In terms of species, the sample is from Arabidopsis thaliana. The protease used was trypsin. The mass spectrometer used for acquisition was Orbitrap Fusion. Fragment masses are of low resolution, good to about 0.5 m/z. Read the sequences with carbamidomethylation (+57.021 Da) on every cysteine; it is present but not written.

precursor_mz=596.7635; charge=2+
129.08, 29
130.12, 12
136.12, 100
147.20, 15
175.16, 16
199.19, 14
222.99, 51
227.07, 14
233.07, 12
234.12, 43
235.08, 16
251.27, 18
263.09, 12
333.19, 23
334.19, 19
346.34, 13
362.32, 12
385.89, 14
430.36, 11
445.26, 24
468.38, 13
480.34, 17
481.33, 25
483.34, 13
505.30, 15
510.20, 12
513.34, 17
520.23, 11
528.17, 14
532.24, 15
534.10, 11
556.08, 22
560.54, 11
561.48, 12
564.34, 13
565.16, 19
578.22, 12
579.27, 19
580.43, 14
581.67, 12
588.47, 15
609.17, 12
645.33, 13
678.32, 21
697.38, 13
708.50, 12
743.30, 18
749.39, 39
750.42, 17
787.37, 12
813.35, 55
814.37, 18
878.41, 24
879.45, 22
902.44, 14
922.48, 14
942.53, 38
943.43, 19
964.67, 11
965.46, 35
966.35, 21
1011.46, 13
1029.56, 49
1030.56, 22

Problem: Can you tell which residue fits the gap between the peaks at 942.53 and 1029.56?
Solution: A residue mass of 87.03, that of serine (S), matches the observed gap of 87.03.

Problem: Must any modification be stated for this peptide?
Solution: Yes. Modification list: oxidation on M5.

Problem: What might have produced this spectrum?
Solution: YSEAM[Oxidation]DFVSK [very strong, 99%]

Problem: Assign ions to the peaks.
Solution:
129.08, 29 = y1-H2O
130.12, 12 = n/a
136.12, 100 = n/a
147.20, 15 = y1
175.16, 16 = n/a
199.19, 14 = n/a
222.99, 51 = a2
227.07, 14 = n/a
233.07, 12 = b2-H2O
234.12, 43 = y2
235.08, 16 = n/a
251.27, 18 = b2
263.09, 12 = n/a
333.19, 23 = y3
334.19, 19 = n/a
346.34, 13 = n/a
362.32, 12 = b3-H2O
385.89, 14 = n/a
430.36, 11 = n/a
445.26, 24 = n/a
468.38, 13 = n/a
480.34, 17 = y4
481.33, 25 = n/a
483.34, 13 = n/a
505.30, 15 = n/a
510.20, 12 = n/a
513.34, 17 = n/a
520.23, 11 = n/a
528.17, 14 = n/a
532.24, 15 = n/a
534.10, 11 = n/a
556.08, 22 = n/a
560.54, 11 = n/a
561.48, 12 = n/a
564.34, 13 = n/a
565.16, 19 = n/a
578.22, 12 = n/a
579.27, 19 = n/a
580.43, 14 = n/a
581.67, 12 = n/a
588.47, 15 = n/a
609.17, 12 = n/a
645.33, 13 = n/a
678.32, 21 = n/a
697.38, 13 = n/a
708.50, 12 = n/a
743.30, 18 = n/a
749.39, 39 = n/a
750.42, 17 = n/a
787.37, 12 = n/a
813.35, 55 = y7
814.37, 18 = y7 iso1
878.41, 24 = n/a
879.45, 22 = n/a
902.44, 14 = n/a
922.48, 14 = n/a
942.53, 38 = y8
943.43, 19 = y8 iso1
964.67, 11 = n/a
965.46, 35 = n/a
966.35, 21 = n/a
1011.46, 13 = y9-H2O
1029.56, 49 = y9
1030.56, 22 = y9 iso1

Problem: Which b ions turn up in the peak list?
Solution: b2.

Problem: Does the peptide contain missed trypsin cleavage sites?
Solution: No site was missed.

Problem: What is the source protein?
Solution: Pentatricopeptide repeat-containing protein At2g18940, chloroplastic (At2g18940, O64624), residues 787 to 796 (not unique: other genes encoding it, 2).